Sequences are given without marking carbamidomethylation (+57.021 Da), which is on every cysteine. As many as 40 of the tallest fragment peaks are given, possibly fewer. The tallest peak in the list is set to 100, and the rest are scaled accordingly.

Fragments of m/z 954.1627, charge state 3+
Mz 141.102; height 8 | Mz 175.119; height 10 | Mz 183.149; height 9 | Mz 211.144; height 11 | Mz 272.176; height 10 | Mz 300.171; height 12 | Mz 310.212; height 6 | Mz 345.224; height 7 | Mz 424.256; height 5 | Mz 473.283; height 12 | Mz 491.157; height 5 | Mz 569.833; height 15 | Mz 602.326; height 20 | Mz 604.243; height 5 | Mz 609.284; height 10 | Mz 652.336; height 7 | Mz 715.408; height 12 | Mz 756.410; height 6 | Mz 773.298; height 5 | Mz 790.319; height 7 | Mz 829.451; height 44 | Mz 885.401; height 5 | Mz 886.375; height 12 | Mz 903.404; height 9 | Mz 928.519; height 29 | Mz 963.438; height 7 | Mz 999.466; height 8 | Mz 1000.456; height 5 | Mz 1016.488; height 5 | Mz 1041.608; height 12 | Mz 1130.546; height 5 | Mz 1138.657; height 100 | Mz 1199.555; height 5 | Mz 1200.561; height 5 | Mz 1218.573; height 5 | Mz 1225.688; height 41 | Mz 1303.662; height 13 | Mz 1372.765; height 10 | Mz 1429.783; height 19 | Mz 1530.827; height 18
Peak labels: y1 at 175.119, y3 at 345.224, y4 at 473.283, y5 at 602.326, y6 at 715.408, y7 at 829.451, y8 at 928.519, y9 at 1041.608, y10 at 1138.657, y10++ at 569.833, y11 at 1225.688, y12 at 1372.765, y13 at 1429.783, y14 at 1530.827, b2 at 300.171, b6 at 790.319, b7 at 903.404, b8 at 1016.488, b6-NH3 at 773.298, b7-NH3 at 886.375, b8-NH3 at 999.466, b10-H2O at 1199.555, a2 at 272.176, internal PL-CO at 183.149, internal PL at 211.144, internal PLV at 310.212, internal PLVN at 424.256, internal CDNT at 491.157, b10-H2O iso1 at 1200.561
Rank 1: LWCDNTLINSLTGFSPLVNIEQGLR
Confidence in the match: 0.99
Modified residues: only the fixed ones
Formula: C127H202N34O39S
Neutral mass: 2859.466 Da

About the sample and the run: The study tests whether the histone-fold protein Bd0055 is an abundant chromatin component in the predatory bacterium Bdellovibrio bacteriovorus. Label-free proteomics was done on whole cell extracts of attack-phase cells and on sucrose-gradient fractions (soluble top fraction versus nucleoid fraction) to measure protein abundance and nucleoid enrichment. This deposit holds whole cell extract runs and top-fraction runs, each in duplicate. The proteins underwent trypsin digestion. Precursors were fragmented using HCD.